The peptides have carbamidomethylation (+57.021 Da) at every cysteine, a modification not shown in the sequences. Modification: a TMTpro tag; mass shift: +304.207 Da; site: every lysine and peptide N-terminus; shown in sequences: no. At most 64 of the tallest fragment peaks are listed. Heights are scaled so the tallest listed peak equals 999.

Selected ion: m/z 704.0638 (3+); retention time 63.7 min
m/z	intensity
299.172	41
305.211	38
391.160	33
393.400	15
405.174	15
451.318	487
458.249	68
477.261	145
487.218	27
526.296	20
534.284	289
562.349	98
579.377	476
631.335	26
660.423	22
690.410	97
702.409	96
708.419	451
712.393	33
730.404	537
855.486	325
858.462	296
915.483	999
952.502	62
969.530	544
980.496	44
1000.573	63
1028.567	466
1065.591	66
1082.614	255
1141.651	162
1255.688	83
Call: GDGPVQGIINFEQK (prob. 0.99)
Precursor mass error: -0.9 ppm
Bonds covered: 12 of 13
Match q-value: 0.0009
From protein: Superoxide dismutase [Cu-Zn] (SOD1, P00441)
Position in protein: 11-24
Organism: Homo sapiens
Neutral mass: 2109.170 Da
Annotated peaks:
ion	m/z
y1 +K	451.318
y2 +Q	579.377
y3 +E	708.419
y4 +F	855.486
y5 +N	969.530
y6 +I	1082.614
b2 +GD	477.261
b3 +G	534.284
b4 +P	631.335
b5 +V	730.404
b6 +Q	858.462
b7 +G	915.483
b8 +I	1028.567
b9 +I	1141.651
b10 +N	1255.688
y2-NH3	562.349
y3-H2O	690.410
y5-NH3	952.502
y6-NH3	1065.591
b5-H2O	712.393
a5	702.409
a8	1000.573
QGI internal	299.172
NFE internal	391.160
FEQ internal	405.174
cleaved tag	305.211

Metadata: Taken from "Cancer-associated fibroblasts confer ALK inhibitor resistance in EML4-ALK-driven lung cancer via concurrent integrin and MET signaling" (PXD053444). Organism(s): Homo sapiens. Urea lysis, reduction/alkylation, Lys-C digestion, TMTpro 16-plex labelling, pooling, high-pH reversed-phase fractionation into 24 concatenated fractions; nanoLC C18 120-min gradient, Q Exactive HF-X, top-20 DDA. Experimental condition: run type: fraction series; extract: whole proteome (no phospho-enrichment); tmt channels: vehicle (DMSO) or ALK inhibitor (AL1), monoculture or coculture with fibroblasts, 4 replicates each; fraction: 15.